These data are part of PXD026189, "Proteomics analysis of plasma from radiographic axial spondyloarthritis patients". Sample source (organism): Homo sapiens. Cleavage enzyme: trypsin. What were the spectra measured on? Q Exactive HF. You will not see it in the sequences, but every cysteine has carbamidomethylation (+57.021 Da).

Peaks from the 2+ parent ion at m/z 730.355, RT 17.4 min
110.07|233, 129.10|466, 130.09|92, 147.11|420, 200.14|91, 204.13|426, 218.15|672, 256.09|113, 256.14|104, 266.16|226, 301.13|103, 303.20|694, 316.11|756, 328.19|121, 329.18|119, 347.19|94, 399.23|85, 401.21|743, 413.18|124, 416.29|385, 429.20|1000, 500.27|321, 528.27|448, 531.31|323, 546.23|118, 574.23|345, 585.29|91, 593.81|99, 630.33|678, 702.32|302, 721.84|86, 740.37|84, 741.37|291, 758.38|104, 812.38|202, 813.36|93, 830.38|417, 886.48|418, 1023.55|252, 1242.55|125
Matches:
#1 GTDYHKQPWQ[Deamidated]AK | 99%
PTMs: deamidation on Q10
Molecular formula: C66H94N18O20
Matched intensity: 54%
Backbone bonds with an ion: 8 of 11
From protein: Complement factor B (CFB, P00751)
Position in protein: 487-498
Species: Homo sapiens
Order not fixed by the main ion series: G1-D3, P8-W9
Interpreted peaks:
H immonium 110.07
y1-H2O 129.10
y1-NH3 130.09
y1 147.11
y2-H2O 200.14
y2 218.15
b3-H2O 256.09
internal HK 266.16
internal YH 301.13
y3-H2O 329.18
y3 347.19
internal PWQ[Deamidated] 413.18
a5 546.23
b5 574.23
y9-NH3^2+ 585.29
y9^2+ 593.81
y5 630.33
b6 702.32
prec-NH3^2+ 721.84
y6-NH3 741.37
y6 758.38
b7-H2O 812.38
b7-NH3 813.36
b7 830.38
y7 886.48
y8 1023.55
b10 1242.55